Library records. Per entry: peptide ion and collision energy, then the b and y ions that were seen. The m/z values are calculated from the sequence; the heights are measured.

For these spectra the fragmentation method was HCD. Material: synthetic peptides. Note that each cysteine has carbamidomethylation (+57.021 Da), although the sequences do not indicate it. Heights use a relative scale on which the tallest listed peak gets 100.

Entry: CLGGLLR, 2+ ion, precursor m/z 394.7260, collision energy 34
175.119  100 [y1]
274.122  15 [b2]
288.203  17 [y2]
388.165  17 [b4]
401.287  8 [y3]
501.249  5 [b5]
515.330  98 [y5]

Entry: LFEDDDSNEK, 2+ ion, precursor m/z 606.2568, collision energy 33
147.113  36 [y1]
261.160  26 [b2]
276.155  15 [y2]
390.198  9 [y3]
390.202  9 [b3]
477.230  27 [y4]
549.715  2 [y9++]
592.257  16 [y5]
707.284  21 [y6]
822.311  52 [y7]
822.315  52 [b7]
951.354  100 [y8]
1098.422  36 [y9]

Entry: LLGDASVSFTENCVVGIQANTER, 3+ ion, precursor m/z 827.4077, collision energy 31
175.119  56 [y1]
227.175  12 [b2]
284.197  9 [b3]
405.209  2 [y3]
519.252  17 [y4]
557.293  36 [b6]
590.289  25 [y5]
623.814  3 [y11++]
718.348  48 [y6]
743.393  7 [b8]
745.357  4 [y13++]
831.432  18 [y7]
888.453  100 [y8]
890.462  19 [b9]
987.522  53 [y9]
1234.595  13 [b12]
1592.762  6 [b15]

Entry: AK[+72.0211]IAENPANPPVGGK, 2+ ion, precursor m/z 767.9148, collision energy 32
147.113  12 [y1]
204.134  2 [y2]
261.156  12 [y3]
272.160  100 [b2]
370.208  28 [y8++]
385.245  38 [b3]
418.735  5 [y9++]
456.282  12 [b4]
457.277  10 [y5]
491.254  5 [b9++]
554.330  89 [y6]
585.324  3 [b5]
632.338  2 [y13++]
668.373  26 [y7]
699.367  6 [b6]
836.462  36 [y9]
867.457  13 [b8]
950.505  8 [y10]
981.500  6 [b9]
1079.548  5 [y11]
1150.585  18 [y12]
1175.605  1 [b11]
1263.669  3 [y13]
1274.674  3 [b12]

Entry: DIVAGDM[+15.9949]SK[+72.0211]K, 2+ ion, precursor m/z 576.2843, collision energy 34
147.113  20 [y1]
229.118  100 [b2]
328.187  30 [b3]
347.229  13 [y2]
348.665  1 [y5++]
377.176  1 [y6++]
399.224  3 [b4]
412.695  7 [y7++]
434.261  11 [y3]
456.245  2 [b5]
462.229  5 [y8++]
581.296  13 [y4]
696.323  8 [y5]
753.345  70 [y6]
824.382  96 [y7]
923.450  38 [y8]

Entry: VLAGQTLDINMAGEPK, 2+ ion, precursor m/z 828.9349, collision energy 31
147.113  34 [y1]
213.160  100 [b2]
244.166  74 [y2]
284.197  34 [b3]
341.218  15 [b4]
430.221  30 [y8++]
430.230  30 [y4]
469.277  8 [b5]
501.267  27 [y5]
594.800  1 [y11++]
632.307  13 [y6]
683.409  3 [b7]
687.340  3 [y13++]
722.859  2 [y14++]
746.350  36 [y7]
798.436  2 [b8]
859.434  15 [y8]
911.520  1 [b9]
974.461  67 [y9]
1025.563  1 [b10]
1087.545  34 [y10]
1156.603  3 [b11]
1188.593  46 [y11]
1316.651  5 [y12]
1373.673  14 [y13]
1444.710  30 [y14]
1557.794  2 [y15]

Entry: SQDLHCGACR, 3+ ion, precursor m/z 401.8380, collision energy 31
168.078  1 [y2++]
175.119  25 [y1]
203.597  2 [y3++]
216.098  36 [b2]
232.108  1 [y4++]
291.138  1 [b5++]
312.123  12 [y5++]
331.125  13 [b3]
335.150  16 [y2]
380.652  100 [y6++]
399.664  1 [b7++]
406.187  10 [y3]
437.195  32 [y7++]
444.209  1 [b4]
463.208  50 [y4]
494.708  80 [y8++]
558.737  9 [y9++]
581.268  1 [b5]
623.239  96 [y5]
760.298  16 [y6]
798.320  1 [b7]
869.357  1 [b8]
873.382  1 [y7]

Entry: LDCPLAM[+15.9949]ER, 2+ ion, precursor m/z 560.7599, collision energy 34
175.119  22 [y1]
229.118  24 [b2]
304.162  7 [y2]
366.689  32 [y6++]
451.197  11 [y3]
522.234  35 [y4]
635.318  26 [y5]
732.371  100 [y6]

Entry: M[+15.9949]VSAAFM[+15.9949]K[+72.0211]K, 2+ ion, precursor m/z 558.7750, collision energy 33
147.113  25 [y1]
247.111  50 [b2]
321.170  2 [y4++]
334.143  16 [b3]
347.229  32 [y2]
356.689  2 [y5++]
392.207  1 [y6++]
405.180  4 [b4]
485.257  2 [y8++]
494.264  24 [y3]
641.333  30 [y4]
712.370  31 [y5]
783.407  29 [y6]
870.439  100 [y7]
969.507  11 [y8]

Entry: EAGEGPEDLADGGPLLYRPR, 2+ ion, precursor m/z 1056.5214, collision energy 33
175.119  11 [y1]
258.108  3 [b3]
272.172  17 [y2]
387.151  2 [b4]
428.273  3 [y3]
572.317  2 [y10++]
591.336  3 [y4]
607.836  3 [y11++]
664.378  97 [y12++]
670.268  2 [b7]
704.420  2 [y5]
721.891  16 [y13++]
785.295  6 [b8]
834.939  6 [y15++]
863.450  57 [y16++]
898.379  5 [b9]
914.557  3 [y7]
956.482  10 [y18++]
969.416  2 [b10]
971.578  4 [y8]
992.000  16 [y19++]
1028.600  100 [y9]
1084.443  16 [b11]
1143.627  5 [y10]
1198.486  2 [b13]
1214.664  6 [y11]
1327.748  10 [y12]
1442.775  3 [y13]
1937.924  2 [b19]

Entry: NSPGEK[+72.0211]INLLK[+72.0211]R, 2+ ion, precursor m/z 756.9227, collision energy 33
175.119  15 [y1]
202.082  6 [b2]
299.135  2 [b3]
343.161  1 [b6++]
375.235  10 [y2]
485.199  1 [b5]
488.319  11 [y3]
513.267  2 [b9++]
601.403  8 [y4]
656.385  100 [y10++]
699.901  3 [y11++]
715.446  37 [y5]
828.530  31 [y6]
1028.646  23 [y7]
1157.689  9 [y8]
1214.710  23 [y9]
1311.763  27 [y10]

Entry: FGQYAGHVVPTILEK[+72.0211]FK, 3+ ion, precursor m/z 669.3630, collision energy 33
147.113  21 [y1]
205.097  17 [b2]
294.181  25 [y2]
333.156  18 [b3]
381.172  17 [b7++]
430.706  8 [b8++]
494.297  32 [y3]
524.308  14 [y8++]
623.340  35 [y4]
736.424  56 [y5]
761.337  28 [b7]
837.467  11 [y14++]
849.508  33 [y6]
860.405  34 [b8]
901.496  7 [y15++]
930.007  14 [y16++]
930.488  14 [b16++]
950.556  22 [y7]
959.473  32 [b9]
1047.609  100 [y8]
1146.677  23 [y9]
1157.574  7 [b11]
1245.745  11 [y10]